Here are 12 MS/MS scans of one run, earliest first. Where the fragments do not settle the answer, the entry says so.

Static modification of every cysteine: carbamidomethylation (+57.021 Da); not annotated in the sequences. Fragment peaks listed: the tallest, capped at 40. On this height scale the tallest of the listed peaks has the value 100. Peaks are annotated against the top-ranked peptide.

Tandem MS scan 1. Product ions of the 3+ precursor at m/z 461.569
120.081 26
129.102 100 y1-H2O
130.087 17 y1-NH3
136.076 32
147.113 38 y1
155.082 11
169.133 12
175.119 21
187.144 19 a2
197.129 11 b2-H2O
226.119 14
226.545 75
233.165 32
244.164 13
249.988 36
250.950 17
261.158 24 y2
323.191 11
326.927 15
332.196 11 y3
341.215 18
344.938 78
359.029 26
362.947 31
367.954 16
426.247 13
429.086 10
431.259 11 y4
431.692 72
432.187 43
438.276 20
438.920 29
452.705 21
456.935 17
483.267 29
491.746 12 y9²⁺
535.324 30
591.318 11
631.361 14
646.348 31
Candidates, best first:
#1 LTADHDALDVANK, probability 90%
Monoisotopic mass: 1381.6838 Da | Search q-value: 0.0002

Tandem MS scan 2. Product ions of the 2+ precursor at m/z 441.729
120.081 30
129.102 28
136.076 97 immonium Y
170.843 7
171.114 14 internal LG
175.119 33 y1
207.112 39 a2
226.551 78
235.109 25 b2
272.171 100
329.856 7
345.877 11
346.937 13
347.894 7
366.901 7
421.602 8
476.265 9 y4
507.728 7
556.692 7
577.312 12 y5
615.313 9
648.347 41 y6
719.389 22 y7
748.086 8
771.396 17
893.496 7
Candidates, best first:
#1 YAATMLGR, probability 99%
Monoisotopic mass: 881.4429 Da | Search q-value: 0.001 | Source protein: Heme haloperoxidase family profile domain-containing protein (FOMPIDRAFT_99721, S8FKR1)

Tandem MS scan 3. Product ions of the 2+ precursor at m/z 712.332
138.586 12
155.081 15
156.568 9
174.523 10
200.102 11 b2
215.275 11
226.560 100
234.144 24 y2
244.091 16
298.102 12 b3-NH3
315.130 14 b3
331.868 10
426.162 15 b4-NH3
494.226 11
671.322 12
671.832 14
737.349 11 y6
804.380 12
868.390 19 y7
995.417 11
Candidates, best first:
#1 QADQLMM(+15.99)ENISK, probability 85%
#2 QADQLM(+15.99)MENISK, probability 5%
The doubt is over which residue is modified.
Monoisotopic mass: 1422.6483 Da | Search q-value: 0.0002

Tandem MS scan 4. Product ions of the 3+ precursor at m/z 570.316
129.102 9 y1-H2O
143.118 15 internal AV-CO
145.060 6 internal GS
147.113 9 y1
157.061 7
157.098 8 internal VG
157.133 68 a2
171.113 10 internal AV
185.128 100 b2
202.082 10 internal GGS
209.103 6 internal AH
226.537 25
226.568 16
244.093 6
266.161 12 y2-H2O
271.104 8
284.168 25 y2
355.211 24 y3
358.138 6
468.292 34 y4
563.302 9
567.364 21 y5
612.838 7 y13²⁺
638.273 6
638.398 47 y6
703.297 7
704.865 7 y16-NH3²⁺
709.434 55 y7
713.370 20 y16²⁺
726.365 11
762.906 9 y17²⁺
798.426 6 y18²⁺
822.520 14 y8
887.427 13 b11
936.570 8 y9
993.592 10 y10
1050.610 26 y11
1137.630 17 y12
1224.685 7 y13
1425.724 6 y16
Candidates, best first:
#1 IAVGGSSSGGNLAAVLAHK, probability 99%
Monoisotopic mass: 1707.9268 Da | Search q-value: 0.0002

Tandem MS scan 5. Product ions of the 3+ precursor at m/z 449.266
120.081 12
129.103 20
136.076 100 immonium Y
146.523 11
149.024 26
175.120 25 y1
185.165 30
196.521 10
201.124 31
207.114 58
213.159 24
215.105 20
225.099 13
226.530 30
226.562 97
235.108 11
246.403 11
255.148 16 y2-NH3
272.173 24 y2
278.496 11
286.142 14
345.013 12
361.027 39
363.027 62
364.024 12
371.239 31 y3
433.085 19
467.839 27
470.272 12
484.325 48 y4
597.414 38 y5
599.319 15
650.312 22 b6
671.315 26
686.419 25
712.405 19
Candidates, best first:
#1 SKDGYVVILVPR, probability 99%
Monoisotopic mass: 1344.7765 Da | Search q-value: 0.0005 | Source protein: Cytochrome b5 heme-binding domain-containing protein (FOMPIDRAFT_1028852, S8FPH1)

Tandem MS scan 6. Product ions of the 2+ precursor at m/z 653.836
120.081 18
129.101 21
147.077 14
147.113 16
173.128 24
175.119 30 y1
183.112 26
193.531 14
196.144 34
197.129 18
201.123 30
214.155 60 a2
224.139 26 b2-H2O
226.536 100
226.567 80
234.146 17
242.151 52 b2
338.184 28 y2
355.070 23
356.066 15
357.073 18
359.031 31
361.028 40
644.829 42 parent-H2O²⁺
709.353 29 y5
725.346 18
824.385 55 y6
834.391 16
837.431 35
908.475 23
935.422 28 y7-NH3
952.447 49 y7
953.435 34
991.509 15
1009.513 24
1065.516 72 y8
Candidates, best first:
#1 QLLQDEIEYR, probability 99%
Monoisotopic mass: 1305.6565 Da | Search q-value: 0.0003 | Source protein: Fatty acid synthase subunit alpha (FOMPIDRAFT_96274, S8EEG1)

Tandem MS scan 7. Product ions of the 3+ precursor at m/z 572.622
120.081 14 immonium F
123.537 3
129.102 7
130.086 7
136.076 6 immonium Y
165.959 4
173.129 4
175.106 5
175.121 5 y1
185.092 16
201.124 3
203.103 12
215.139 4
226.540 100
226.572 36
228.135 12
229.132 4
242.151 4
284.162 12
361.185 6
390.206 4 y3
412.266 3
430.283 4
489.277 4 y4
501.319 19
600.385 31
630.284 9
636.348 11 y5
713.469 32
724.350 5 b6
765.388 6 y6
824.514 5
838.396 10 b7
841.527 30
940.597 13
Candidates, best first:
#1 YREFGANLEFVTNR, probability 90%
Monoisotopic mass: 1714.8427 Da | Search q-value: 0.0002
Further peaks fit a co-eluting peptide: TTVQLVAAIAR, charge 2, m/z 571.85; its peaks: 203.103 b2, 501.319 y5, 600.385 y6, 713.469 y7, 841.527 y8, 940.597 y9

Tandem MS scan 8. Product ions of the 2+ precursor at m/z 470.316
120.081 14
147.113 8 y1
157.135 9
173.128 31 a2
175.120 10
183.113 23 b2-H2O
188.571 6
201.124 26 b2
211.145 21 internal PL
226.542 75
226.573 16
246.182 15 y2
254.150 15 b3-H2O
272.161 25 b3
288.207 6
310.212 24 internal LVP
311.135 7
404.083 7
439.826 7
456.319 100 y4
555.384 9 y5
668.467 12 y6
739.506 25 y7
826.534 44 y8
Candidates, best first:
#1 ISALVPLVK, probability 99%
Monoisotopic mass: 938.6165 Da | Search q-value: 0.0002

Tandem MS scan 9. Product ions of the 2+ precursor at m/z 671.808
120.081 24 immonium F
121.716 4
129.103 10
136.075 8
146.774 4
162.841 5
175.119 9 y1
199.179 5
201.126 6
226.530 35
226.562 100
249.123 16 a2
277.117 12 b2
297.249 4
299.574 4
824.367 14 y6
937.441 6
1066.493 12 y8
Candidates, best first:
#1 FEELCNDLFR, probability 90%
Monoisotopic mass: 1341.6023 Da | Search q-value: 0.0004

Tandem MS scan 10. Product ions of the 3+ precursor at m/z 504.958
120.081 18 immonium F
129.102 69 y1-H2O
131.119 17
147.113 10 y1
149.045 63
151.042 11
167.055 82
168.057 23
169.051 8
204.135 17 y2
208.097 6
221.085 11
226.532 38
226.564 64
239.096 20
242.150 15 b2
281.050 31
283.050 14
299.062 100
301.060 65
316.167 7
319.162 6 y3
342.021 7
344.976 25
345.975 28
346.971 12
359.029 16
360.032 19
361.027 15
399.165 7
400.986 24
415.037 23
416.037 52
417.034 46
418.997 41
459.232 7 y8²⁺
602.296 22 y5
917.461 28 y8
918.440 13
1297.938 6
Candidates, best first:
#1 LQLLKPFAPWDGK, probability 90%
Monoisotopic mass: 1511.8500 Da | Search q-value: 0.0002 | Source protein: Aconitate hydratase, mitochondrial (FOMPIDRAFT_1051810, S8FI30)

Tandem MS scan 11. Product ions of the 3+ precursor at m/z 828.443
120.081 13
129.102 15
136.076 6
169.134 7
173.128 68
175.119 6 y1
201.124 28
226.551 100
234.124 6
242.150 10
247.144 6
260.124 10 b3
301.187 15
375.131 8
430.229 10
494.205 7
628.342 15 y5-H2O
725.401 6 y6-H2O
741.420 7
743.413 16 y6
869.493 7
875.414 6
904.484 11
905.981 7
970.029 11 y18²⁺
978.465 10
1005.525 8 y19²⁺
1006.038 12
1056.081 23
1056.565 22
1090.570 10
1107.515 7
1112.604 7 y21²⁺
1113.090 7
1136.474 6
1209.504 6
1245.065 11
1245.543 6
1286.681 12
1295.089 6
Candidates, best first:
#1 TGTITAENLVLEGVAGVDPSDRLR, probability 60%
Further peaks fit a co-eluting peptide: AAVEPVWYLPGVAER, charge 2, m/z 828.94; its peaks: 242.150 b3, 741.420 y7, 904.484 y8, 1090.570 y9, 1286.681 y11

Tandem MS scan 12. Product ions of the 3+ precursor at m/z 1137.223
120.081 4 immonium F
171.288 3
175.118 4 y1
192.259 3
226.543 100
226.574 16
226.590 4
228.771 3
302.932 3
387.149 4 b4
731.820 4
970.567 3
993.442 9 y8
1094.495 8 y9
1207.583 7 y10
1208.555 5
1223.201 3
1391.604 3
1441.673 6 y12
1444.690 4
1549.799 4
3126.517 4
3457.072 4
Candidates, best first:
#1 VDGDITADWASIAEIINLASFITGYTNYYGR, probability 60%

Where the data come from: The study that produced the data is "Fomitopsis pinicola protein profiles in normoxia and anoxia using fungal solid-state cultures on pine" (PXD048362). The biological source of the sample is Fomitopsis pinicola. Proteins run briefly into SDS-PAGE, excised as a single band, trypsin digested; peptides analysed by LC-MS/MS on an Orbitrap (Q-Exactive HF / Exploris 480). The enzyme used for digestion was trypsin. Instrument = Orbitrap Exploris 480.